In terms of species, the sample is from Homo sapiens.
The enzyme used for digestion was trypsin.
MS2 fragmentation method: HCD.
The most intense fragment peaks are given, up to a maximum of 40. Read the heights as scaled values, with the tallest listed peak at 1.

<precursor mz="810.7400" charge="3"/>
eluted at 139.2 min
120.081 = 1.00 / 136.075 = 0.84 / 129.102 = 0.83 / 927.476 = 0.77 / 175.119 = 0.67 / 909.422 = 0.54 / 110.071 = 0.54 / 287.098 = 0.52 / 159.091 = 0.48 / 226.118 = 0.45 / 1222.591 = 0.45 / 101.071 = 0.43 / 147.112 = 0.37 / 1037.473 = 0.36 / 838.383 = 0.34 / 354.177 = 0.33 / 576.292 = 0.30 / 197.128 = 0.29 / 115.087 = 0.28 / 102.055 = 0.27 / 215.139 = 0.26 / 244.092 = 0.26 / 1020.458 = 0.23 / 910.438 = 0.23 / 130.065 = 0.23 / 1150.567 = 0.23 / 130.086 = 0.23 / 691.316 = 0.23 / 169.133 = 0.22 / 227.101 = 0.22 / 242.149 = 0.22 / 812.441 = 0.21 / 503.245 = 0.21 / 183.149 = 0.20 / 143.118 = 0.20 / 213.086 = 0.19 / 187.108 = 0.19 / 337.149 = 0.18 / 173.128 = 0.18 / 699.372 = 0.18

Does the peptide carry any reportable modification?
Yes (carbamidomethylation on C20).

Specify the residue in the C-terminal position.
It is arginine (R).

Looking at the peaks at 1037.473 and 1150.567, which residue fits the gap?
The residue matching the gap of 113.094 is leucine or isoleucine (L/I), residue mass 113.084.

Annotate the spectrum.
y(1) = 175.119 | y(4) = 576.292 | y(5) = 691.316 | y(6) = 838.383 | y(7) = 909.422 | y(8) = 1037.473 | y(9) = 1150.567 | b(5) = 503.245 | b(7) = 699.372 | b(8) = 812.441 | b(9) = 927.476 | y(8)-NH3 = 1020.458 | b(9)-NH3 = 910.438 | PQQ internal = 354.177 | imm Q = 101.071 | imm E = 102.055 | imm F = 120.081

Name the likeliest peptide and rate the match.
KGTSEPVLDPQQIQAFDQLC(+57.02)R (very high)

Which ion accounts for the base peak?
m/z 120.081 = imm F; the immonium ion of phenylalanine.